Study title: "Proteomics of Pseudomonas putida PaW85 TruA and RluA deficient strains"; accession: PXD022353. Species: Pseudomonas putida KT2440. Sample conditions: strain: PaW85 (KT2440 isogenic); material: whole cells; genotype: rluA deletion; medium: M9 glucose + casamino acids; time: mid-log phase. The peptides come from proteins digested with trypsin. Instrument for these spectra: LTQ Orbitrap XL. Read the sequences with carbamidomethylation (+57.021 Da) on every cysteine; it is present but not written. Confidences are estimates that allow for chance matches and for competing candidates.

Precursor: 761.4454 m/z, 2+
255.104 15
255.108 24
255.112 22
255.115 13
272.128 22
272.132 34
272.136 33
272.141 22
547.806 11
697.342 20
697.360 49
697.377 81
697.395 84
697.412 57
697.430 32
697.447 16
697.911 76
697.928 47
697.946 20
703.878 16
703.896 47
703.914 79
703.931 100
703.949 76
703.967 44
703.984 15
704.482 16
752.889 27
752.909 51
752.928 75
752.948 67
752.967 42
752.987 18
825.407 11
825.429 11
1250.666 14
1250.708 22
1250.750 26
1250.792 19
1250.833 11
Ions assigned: y12 at 1250.75 | y13++ at 703.93 | b2 at 272.14 | b8 at 825.43 | b10++ at 547.81 | b2-NH3 at 255.11 | p-NH3++ at 752.93
Top hit: DRPAAGKEIRPAIK
Conf.: 90%
Chemical formula: C66H116N22O19
Error: -1.6 ppm
Share of listed intensity explained: 19%
Bond coverage: 4 of 13
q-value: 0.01
Species: Pseudomonas putida
Observed mass: 1520.876 Da